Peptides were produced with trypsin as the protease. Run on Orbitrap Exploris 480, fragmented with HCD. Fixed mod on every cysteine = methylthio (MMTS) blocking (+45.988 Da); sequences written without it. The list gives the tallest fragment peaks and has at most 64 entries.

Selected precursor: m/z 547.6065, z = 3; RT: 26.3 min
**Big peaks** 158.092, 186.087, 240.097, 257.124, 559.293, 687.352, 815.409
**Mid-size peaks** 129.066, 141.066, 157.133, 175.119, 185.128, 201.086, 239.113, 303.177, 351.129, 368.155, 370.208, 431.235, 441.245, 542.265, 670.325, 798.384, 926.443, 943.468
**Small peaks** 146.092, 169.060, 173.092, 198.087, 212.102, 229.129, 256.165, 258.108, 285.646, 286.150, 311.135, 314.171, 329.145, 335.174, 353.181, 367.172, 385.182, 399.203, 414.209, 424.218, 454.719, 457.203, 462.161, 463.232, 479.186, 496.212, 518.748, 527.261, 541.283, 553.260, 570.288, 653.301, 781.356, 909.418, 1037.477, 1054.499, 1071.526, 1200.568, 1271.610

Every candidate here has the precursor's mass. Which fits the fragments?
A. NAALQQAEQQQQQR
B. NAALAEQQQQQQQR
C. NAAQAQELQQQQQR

Final answer: B, NAALAEQQQQQQQR.

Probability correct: 0.99
Fragment annotation: b3 = 257.124, b2 = 186.087, y5 = 687.352, a2 = 158.092, y6 = 815.409, b3-17 = 240.097, y4 = 559.293, y3 = 431.235, y1 = 175.119, y7 = 943.468, y2 = 303.177, y6-17 = 798.384, internal AL = 185.128, b4 = 370.208, y5-17 = 670.325, y7-17 = 926.443, internal AL-28 = 157.133, b3-18 = 239.113, y4-17 = 542.265, b5 = 441.245, internal AE = 201.086, internal AAL = 256.165, a3 = 229.129, y8-17 = 1054.499, y8 = 1071.526, y3-17 = 414.209, b6 = 570.288, internal AE-28 = 173.092, internal EQ = 258.108, internal AEQ = 329.145, y2-17 = 286.150, internal QQQ = 385.182, b5-17 = 424.218, internal AEQQ = 457.203, internal AEQ-18 = 311.135, b2-17 = 169.060, y9 = 1200.568, b6-17 = 553.260, y10 = 1271.610, y4-18 = 541.283, b4-17 = 353.181, internal LAE = 314.171